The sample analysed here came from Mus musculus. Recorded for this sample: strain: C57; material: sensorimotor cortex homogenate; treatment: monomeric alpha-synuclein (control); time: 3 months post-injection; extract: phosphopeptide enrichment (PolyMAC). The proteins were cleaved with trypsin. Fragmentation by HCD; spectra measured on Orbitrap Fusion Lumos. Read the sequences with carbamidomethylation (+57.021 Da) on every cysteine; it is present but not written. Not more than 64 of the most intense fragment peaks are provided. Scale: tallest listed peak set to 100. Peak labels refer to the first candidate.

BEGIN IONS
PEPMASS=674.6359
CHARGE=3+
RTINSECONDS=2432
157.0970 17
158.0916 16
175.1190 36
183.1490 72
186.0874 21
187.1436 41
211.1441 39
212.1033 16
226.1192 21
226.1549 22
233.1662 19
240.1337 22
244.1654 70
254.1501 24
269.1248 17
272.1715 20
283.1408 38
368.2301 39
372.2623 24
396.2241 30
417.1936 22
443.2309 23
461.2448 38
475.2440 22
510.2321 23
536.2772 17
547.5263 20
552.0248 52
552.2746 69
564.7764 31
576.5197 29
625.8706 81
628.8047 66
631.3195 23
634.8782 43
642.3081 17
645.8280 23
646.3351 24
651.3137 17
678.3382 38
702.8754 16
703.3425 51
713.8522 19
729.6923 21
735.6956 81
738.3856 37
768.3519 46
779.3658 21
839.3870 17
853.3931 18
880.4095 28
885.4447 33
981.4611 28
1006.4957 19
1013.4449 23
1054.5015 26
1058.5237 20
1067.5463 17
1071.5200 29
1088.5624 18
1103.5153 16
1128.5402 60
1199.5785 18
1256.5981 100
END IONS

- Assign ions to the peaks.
  244.1654 [y(2) +PK], 372.2623 [y(3) +K], 738.3856 [y(7)], 443.2309 [y(8)++ +F], 1071.5200 [y(10) +GE], 1128.5402 [y(11) +G], 564.7764 [y(11)++], 1199.5785 [y(12) +A], 1256.5981 [y(13) +G], 628.8047 [y(13)++], 678.3382 [y(14)++ +V], 713.8522 [y(15)++ +A], 226.1549 [y(2)-H2O], 1054.5015 [y(10)-NH3], 186.0874 [internal-GAG]

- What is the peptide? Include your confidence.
  * GS[+79.9663]KDQAVGAGGEFGGHDKPK, probability 90%

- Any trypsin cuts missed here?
  Yes: after K3 (1 in all).

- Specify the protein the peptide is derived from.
  Vesicular inhibitory amino acid transporter (Slc32a1, O35633), residues 96 to 115.

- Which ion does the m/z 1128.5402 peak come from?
  m/z 1128.5402 is due to y(11), that is, the last 11 residues (GGEFGGHDKPK), charge 1+.

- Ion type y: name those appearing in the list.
  y2, y3, y7, y8, y10, y11, y12, y13, y14 and y15.